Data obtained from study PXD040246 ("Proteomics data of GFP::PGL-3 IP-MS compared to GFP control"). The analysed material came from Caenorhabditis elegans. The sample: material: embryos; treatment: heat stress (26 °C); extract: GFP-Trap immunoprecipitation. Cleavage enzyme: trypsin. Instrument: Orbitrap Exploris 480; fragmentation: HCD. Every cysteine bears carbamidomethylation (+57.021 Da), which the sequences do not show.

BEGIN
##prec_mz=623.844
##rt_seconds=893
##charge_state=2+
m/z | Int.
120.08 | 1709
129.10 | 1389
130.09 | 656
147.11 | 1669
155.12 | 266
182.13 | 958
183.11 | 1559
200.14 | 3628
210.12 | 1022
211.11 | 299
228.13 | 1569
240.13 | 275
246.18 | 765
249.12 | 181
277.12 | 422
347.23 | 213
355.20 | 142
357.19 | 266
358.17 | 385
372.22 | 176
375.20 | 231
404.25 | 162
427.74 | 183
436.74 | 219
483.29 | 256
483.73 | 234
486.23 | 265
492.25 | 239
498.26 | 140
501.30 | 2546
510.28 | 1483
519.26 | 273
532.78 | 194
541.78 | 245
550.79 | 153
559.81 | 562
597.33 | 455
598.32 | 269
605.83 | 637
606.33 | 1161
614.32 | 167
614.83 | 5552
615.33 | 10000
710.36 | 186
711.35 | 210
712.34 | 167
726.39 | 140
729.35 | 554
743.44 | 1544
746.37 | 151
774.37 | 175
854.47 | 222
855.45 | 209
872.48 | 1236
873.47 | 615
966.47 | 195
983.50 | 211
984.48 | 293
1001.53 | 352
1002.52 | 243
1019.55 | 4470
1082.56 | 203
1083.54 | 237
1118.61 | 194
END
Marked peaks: 615.33 [parent-NH3^2+] | 614.83 [parent-H2O^2+] | 1019.55 [y9] | 200.14 [a2] | 501.30 [y5] | 120.08 [imm F] | 147.11 [y1] | 228.13 [b2] | 743.44 [y7] | 510.28 [y9^2+] | 129.10 [y1-H2O] | 872.48 [y8] | 210.12 [b2-H2O] | 246.18 [y2] | 130.09 [y1-NH3] | 559.81 [y10^2+] | 729.35 [b6-NH3] | 597.33 [y6-H2O] | 277.12 [internal FE] | 358.17 [b3-NH3] | 211.11 [b2-NH3] | 984.48 [b9-NH3] | 598.32 [y6-NH3] | 357.19 [b3-H2O] | 486.23 [b4-H2O] | 483.29 [y5-H2O] | 1002.52 [y9-NH3] | 492.25 [b9-H2O^2+] | 1083.54 [b10-NH3] | 375.20 [b3] | 854.47 [y8-H2O] | 436.74 [y8^2+] | 347.23 [y3] | 983.50 [b9-H2O] | 855.45 [y8-NH3] | 1082.56 [b10-H2O] | 1118.61 [y10] | 427.74 [y8-H2O^2+] | 249.12 [internal FE-CO] | 372.22 [y7^2+] | 614.32 [b5-H2O] | 404.25 [y4] | 746.37 [b6] | 355.20 [internal PGTV]
Proposed sequence: QVFEKNPGTVK
Chance of being right: 0.99
Runners-up: -
Mods: none | Cleavages seen: 9 of 10 | Source protein: Large ribosomal subunit protein eL20 (rpl-18A, O44480) | Observed mass: 1245.673 Da